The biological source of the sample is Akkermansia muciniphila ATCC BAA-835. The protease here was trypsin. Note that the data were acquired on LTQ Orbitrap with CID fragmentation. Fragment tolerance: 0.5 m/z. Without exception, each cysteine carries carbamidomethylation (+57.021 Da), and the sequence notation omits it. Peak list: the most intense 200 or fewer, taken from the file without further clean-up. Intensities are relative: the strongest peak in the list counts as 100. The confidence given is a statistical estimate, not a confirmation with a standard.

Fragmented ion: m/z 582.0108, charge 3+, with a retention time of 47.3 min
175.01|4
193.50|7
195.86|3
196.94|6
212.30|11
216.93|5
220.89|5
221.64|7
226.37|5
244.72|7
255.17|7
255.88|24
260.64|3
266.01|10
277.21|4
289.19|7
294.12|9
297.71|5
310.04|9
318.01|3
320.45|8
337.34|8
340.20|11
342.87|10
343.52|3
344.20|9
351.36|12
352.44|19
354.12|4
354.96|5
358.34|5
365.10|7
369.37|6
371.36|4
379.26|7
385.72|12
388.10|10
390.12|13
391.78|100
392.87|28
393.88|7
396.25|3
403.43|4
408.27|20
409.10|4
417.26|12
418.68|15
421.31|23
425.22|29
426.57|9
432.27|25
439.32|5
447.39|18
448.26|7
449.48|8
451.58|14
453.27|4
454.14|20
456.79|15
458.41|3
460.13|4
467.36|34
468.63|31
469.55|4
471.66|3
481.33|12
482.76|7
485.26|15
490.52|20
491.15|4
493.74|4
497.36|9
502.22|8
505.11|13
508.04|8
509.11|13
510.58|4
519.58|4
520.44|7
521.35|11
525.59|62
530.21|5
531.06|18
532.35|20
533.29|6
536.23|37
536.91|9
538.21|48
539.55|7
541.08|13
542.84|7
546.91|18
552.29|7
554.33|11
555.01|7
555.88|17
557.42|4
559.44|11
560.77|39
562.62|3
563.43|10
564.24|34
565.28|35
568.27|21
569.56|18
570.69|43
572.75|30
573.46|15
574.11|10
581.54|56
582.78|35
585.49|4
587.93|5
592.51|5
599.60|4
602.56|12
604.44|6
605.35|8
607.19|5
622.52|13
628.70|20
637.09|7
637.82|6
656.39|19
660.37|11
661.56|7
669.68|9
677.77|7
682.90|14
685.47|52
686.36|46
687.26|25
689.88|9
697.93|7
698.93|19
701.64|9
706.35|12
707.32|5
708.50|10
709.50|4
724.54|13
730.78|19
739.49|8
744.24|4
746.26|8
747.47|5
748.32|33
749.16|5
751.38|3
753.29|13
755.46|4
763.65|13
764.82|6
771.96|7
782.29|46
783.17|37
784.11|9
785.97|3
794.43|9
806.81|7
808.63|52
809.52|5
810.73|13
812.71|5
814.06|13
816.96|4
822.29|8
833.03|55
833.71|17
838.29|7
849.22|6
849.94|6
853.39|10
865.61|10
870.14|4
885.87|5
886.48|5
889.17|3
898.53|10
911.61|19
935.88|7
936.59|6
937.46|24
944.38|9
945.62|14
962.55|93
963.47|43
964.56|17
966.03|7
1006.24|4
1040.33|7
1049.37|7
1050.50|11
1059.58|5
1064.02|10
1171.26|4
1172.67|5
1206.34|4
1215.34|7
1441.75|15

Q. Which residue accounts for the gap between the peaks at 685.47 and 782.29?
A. The spacing of 96.82 matches proline (P), whose residue mass is 97.05.

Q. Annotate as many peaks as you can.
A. 175.01 [y1] | 425.22 [y3] | 538.21 [y4] | 685.47 [y5] | 782.29 [y6] | 911.61 [y7] | 808.63 [y13++] | 460.13 [b4] | 573.46 [b5] | 417.26 [b7++] | 962.55 [b8] | 1059.58 [b9] | 660.37 [b11++] | 294.12 [y2-H2O] | 408.27 [b7-H2O++ or y3-NH3] | 963.47 [b8 M+1]

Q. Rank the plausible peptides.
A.
- KM(+15.99)ALILFEPFIIHR - high

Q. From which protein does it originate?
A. DNA-directed RNA polymerase subunit beta' (rpoC, B2UQY1), residues 375 to 388.

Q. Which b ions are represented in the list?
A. b4, b5, b7, b8, b9 and b11.

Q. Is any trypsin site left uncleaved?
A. Yes; the enzyme missed 1, after K1.